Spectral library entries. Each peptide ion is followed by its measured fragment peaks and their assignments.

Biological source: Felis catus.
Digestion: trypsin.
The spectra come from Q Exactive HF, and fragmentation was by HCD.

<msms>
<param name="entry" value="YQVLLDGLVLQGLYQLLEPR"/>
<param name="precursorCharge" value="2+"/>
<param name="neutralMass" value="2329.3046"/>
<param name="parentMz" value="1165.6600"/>
<mz>272.171 292.128 391.196 1329.754 1713.962 1088.614 1428.822 1598.933 1216.663 1714.934 1827.050 181.097 401.215 1599.911 1828.008 175.119 385.208 1940.101 1542.903 405.214 504.285 755.443 1199.643 286.139 459.256 275.102 918.507 498.299 360.191 213.161 627.384 484.315 177.209 169.864 665.188 369.011 399.227 224.141 316.711</mz>
<intensity>999 898 508 482 385 355 350 342 304 228 224 207 169 169 97 82 78 77 76 76 72 69 67 66 65 62 60 59 57 56 56 51 50 50 50 49 48 48 47</intensity>
<annotation>"y2" "b2" "b3" "y11" "y15" "y9" "y12" "y14" "y10" "" "y16" "" "y3" "" "" "y1" "int(DGLV)" "y17" "" "int(LYQ)" "b4" "y6" "y10-NH3" "int(LDG)" "" "b2-NH3" "y7" "" "" "int(VL)" "y5" "" "" "" "" "" "int(LLDG)" "" ""</annotation>
</msms>
Conf.: very strong, 99%

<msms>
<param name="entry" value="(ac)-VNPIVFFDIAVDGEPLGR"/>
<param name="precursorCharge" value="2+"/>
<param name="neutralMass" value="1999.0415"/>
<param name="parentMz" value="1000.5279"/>
<mz>628.339 183.148 442.278 256.129 466.262 1436.727 438.272 565.336 353.180 1535.786 1435.724 310.211 1141.573 913.463 211.143 1288.647 910.297 1534.786 175.118 940.729 482.176 1488.304 690.825 425.249 325.187 313.111 179.562</mz>
<intensity>999 896 742 672 513 307 305 290 284 275 258 223 205 200 188 175 168 167 161 149 148 145 141 138 123 122 120</intensity>
<annotation>"y6" "int(PI-CO)" "y4" "b2" "b4" "y13 iso1" "a4" "b5" "b3" "y14 iso1" "y13" "int(PIV)" "y11" "y9" "int(PI)" "y12" "" "y14" "y1" "" "" "" "" "y4-NH3" "a3" "" ""</annotation>
</msms>
Conf.: very strong, 99%